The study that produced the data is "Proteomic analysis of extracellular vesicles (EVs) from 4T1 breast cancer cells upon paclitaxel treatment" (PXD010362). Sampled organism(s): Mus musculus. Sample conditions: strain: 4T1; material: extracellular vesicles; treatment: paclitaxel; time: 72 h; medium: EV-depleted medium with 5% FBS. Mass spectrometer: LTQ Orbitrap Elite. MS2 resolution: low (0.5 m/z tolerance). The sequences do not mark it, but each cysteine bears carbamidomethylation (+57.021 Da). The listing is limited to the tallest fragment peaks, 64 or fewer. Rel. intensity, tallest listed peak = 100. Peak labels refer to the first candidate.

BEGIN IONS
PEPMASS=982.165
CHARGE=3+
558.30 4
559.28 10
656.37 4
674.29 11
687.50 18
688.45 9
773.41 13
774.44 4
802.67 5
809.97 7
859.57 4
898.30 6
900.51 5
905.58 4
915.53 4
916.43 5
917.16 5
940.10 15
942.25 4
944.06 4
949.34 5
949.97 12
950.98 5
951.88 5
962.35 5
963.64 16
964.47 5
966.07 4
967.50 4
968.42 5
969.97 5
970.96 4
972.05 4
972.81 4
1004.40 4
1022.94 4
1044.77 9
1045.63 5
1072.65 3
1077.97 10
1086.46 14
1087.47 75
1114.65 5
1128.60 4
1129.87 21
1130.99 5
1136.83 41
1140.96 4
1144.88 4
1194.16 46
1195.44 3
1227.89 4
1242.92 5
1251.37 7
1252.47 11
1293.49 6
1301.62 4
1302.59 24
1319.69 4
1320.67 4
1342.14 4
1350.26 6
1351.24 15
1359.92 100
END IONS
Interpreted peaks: 687.50 is y6, 1044.77 is y9 +LED, 1319.69 is y11 +CD, 809.97 is y14^2 +GNK, 859.57 is y15^2 +V, 1251.37 is y22^2, 559.28 is b5, 674.29 is b6 +D, 773.41 is b7 +V, 1114.65 is b10 +PMI, 1129.87 is b20^2, 1302.59 is y11-17, 963.64 is y17-18^2, 656.37 is b6-18, 688.45 is y6 iso1, 774.44 is b7 iso1, 1045.63 is y9 iso1, 1320.67 is y11 iso1
Peptide call: VKDTDDVPMILVGNKCDLEDERVVGK (very high)
PTMs: only the fixed ones | Calculated mass: 2943.4682 Da | Matched intensity: 26% | Backbone bonds with an ion: 10 of 25 | Taxon: Mus musculus | Observed mass: 2943.473 Da | Residues the ladder does not order: V1-T4, P8-I10, G13-K15, C16-D17, L18-D20, E21-K26